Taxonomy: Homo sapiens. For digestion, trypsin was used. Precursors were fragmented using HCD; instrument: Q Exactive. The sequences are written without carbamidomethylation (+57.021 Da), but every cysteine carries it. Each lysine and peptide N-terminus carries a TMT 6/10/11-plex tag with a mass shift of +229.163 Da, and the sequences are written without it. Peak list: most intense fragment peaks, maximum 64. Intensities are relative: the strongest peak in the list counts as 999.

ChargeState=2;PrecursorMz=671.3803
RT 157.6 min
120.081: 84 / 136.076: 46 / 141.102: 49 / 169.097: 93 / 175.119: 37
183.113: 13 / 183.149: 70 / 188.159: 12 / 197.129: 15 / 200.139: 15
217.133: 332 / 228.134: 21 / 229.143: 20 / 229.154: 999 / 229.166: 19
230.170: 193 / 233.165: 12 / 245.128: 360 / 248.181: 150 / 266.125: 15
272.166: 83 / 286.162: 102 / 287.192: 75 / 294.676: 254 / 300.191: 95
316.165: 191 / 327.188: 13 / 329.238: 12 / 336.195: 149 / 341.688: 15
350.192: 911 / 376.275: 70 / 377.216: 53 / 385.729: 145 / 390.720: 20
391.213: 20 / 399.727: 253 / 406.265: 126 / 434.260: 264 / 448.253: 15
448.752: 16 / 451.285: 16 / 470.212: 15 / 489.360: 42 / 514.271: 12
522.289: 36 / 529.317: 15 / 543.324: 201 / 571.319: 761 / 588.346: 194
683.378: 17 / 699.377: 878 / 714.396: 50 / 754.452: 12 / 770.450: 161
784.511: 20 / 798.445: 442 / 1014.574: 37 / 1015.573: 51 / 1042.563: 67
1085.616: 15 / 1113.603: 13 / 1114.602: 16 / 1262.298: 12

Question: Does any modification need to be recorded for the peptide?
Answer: No, none.

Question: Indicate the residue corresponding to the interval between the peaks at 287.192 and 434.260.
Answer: That is a gap of 147.068, so it matches phenylalanine (F) (residue mass 147.068).

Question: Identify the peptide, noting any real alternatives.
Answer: GFHQVPFAPI
Match probability: 0.99

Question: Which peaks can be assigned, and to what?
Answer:
ion	m/z
immonium F	120.081
internal AP-28	141.102
internal AP	169.097
internal VP	197.129
internal QV-28	200.139
internal PF-28	217.133
internal QV	228.134
y2	229.154
whole tag	230.170
internal PF	245.128
internal HQ	266.125
b1	287.192
y3	300.191
internal PFA	316.165
b5-18(2+)	390.720
b5-17(2+)	391.213
b5(2+)	399.727
a2	406.265
b2	434.260
b6(2+)	448.253
b6(2+)+i	448.752
a3	543.324
b3	571.319
b4	699.377
a5	770.450
b5	798.445
a7	1014.574
b7	1042.563
b8	1113.603
b8+i	1114.602

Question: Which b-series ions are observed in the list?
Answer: b1, b2, b3, b4, b5, b6, b7 and b8.

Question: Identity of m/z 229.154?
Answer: Ion y2 is the peak at m/z 229.154: the last 2 residues (PI), charge 1+.

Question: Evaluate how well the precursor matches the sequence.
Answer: The calculated m/z is 671.3795, so the error is +1.2 ppm.